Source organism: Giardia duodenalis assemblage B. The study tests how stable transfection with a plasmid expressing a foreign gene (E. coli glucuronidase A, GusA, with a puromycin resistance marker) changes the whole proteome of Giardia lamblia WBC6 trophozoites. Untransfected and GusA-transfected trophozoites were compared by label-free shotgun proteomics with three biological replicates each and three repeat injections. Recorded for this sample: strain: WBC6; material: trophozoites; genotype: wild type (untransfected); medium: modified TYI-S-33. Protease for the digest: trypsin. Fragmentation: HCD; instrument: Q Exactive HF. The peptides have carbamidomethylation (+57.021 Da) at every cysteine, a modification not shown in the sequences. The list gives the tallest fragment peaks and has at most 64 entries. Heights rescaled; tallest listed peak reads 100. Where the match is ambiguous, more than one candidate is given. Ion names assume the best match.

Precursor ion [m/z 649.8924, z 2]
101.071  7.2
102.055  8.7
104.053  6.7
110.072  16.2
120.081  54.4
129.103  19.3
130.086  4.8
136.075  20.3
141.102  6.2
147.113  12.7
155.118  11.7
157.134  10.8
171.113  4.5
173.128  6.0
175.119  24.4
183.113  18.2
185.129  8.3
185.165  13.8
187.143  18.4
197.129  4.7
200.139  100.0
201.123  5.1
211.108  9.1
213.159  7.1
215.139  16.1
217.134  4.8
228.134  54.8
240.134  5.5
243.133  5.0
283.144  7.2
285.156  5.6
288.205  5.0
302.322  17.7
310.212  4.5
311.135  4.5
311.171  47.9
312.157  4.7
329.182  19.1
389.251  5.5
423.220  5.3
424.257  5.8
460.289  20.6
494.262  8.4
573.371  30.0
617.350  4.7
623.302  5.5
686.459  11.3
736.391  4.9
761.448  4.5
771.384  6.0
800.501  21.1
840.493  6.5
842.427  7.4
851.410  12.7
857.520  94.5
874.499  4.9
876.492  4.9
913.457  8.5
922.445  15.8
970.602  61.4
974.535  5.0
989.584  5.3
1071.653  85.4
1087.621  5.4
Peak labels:
175.119,y(1)
288.205,y(2)
389.251,y(3)
460.289,y(4)
573.371,y(5)
686.459,y(6)
800.501,y(7)
857.520,y(8)
970.602,y(9)
1071.653,y(10)
228.134,b(2)
329.182,b(3)
840.493,y(8)-NH3
211.108,b(2)-NH3
311.171,b(3)-H2O
312.157,b(3)-NH3
424.257,b(4)-H2O
200.139,a(2)
157.134,int. IA-CO
171.113,int. LG
185.129,int. IA
187.143,int. LT-CO
197.129,int. LT-H2O
215.139,int. LT
285.156,int. LGN
Proposed peptides:
1. NLTLGNLIATLR (99%)
Mods: none; Elemental formula: C57H103N17O17; Theoretical neutral mass: 1297.7718 Da; Explained intensity: 64%; Cleavages seen: 10 of 11; Residues whose order the peaks leave open: N1-L2